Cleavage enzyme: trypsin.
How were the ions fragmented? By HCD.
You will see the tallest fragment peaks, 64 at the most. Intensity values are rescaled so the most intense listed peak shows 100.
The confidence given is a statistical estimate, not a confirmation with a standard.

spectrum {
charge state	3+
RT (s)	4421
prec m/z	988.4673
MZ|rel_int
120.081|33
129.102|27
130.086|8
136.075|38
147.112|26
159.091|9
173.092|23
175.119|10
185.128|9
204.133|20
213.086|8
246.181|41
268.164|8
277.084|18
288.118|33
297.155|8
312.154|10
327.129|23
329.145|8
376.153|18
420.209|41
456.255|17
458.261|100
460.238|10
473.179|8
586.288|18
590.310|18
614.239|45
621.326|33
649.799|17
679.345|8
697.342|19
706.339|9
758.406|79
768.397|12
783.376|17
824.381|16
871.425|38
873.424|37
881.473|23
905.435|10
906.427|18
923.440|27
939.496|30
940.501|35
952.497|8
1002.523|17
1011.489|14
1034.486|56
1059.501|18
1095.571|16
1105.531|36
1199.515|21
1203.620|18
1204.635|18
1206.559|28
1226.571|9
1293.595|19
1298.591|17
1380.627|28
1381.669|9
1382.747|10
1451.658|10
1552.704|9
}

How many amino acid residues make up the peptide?
27 residues in total.

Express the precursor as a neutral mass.
M = (m/z − 1.00728) × 3 = 2962.380 Da.

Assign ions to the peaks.
129.10: y1-H2O
130.09: y1-NH3
136.08: immonium Y
147.11: y1
173.09: b2
213.09: int DP
246.18: y2
277.08: int M(ox)E
288.12: b3
312.15: int PDV
327.13: int PDN
376.15: int VM(ox)E
458.26: y4
586.29: int PLVM(ox)E
614.24: b6
621.33: y5
824.38: b8
871.43: y7
905.44: b9-H2O
906.43: b9-NH3
923.44: b9
1034.49: y8
1105.53: y9
1199.52: b11
1206.56: y10
1293.60: y11
1298.59: b12
1380.63: y12
1451.66: y13
1552.70: y14

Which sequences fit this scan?
TADPDNPLVM(ox)EVLTASSTAYSYYPDVK
Confidence: confident, 99%